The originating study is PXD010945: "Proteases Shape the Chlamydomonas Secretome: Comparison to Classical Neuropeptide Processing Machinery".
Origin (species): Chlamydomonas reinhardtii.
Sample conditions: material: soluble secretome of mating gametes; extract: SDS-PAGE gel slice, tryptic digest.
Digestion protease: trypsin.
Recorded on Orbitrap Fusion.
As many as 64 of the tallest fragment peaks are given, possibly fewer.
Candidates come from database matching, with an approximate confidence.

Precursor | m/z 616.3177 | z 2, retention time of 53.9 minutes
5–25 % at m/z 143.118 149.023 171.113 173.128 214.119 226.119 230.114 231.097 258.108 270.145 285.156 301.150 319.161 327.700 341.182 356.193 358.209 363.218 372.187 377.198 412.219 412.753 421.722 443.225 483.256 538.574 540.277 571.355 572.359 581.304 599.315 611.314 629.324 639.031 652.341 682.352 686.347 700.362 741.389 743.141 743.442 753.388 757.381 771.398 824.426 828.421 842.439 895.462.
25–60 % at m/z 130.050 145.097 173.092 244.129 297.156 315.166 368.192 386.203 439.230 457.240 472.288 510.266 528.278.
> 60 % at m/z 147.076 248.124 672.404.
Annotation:
147.076	y1 +Q
248.124	y2 +T
319.161	y3 +A
173.092	b2 +TA
244.129	b3 +A
315.166	b4 +A
386.203	b5 +A
457.240	b6 +A
528.278	b7 +A
599.315	b8 +A
700.362	b9 +T
771.398	b10 +A
842.439	b11 +A
130.050	y1-17
230.114	y2-18
231.097	y2-17
301.150	y3-18
372.187	y4-18
443.225	y5-18
686.347	y8-18
757.381	y9-18
828.421	y10-18
226.119	b3-18
297.156	b4-18
368.192	b5-18
439.230	b6-18
510.266	b7-18
581.304	b8-18
682.352	b9-18
753.388	b10-18
824.426	b11-18
895.462	b12-18
145.097	a2
358.209	a5
214.119	internal-AAA
285.156	internal-AAAA
Best candidate: TAAAAAAATAAAATQ (prob. 0.99)
Molecular formula: C50H86N16O20
Calculated mass: 1230.6204 Da
Share of listed intensity explained: 68%
Backbone bonds with an ion: 13 of 14
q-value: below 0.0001
Residues the ladder does not order: T1-A2